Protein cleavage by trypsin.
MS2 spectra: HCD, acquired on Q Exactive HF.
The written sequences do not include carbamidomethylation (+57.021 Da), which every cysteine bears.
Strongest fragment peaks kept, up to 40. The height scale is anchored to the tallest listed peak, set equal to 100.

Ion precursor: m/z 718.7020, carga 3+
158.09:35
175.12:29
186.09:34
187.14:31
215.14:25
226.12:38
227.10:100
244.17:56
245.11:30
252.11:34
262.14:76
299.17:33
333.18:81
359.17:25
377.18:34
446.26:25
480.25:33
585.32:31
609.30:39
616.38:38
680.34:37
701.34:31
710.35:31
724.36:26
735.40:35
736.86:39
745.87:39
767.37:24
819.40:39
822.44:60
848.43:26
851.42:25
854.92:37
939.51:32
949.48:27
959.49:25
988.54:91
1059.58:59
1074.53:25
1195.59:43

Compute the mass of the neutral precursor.
2153.084 Da = 3 × (m/z − 1.00728).

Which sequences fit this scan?
[+42.0106]-TTLNHASVTLDHSAFAIADK (secure)

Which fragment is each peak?
y2 at 262.14 | y3 at 333.18 | y4 at 446.26 | y7 at 735.40 | y8 at 822.44 | y9 at 959.49 | y9²⁺ at 480.25 | y10 at 1074.53 | b2 at 245.11 | b5 at 609.30 | b6 at 680.34 | b7 at 767.37 | b11 at 1195.59 | b13²⁺ at 710.35 | b14²⁺ at 745.87 | b15²⁺ at 819.40 | b16²⁺ at 854.92 | b2-H2O at 227.10 | b8-H2O at 848.43 | b9-H2O at 949.48 | b13-H2O²⁺ at 701.34 | b14-H2O²⁺ at 736.86 | TL-CO internal at 187.14 | TL internal at 215.14 | NH internal at 252.11 | SAFA internal at 377.18

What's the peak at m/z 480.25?
You are looking at y9²⁺ at m/z 480.25, which corresponds to the last 9 residues (HSAFAIADK), charge 2+.

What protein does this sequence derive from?
Ectopic P granules protein 6 (epg-6, Q86MP3, Caenorhabditis elegans), residues 34 to 53.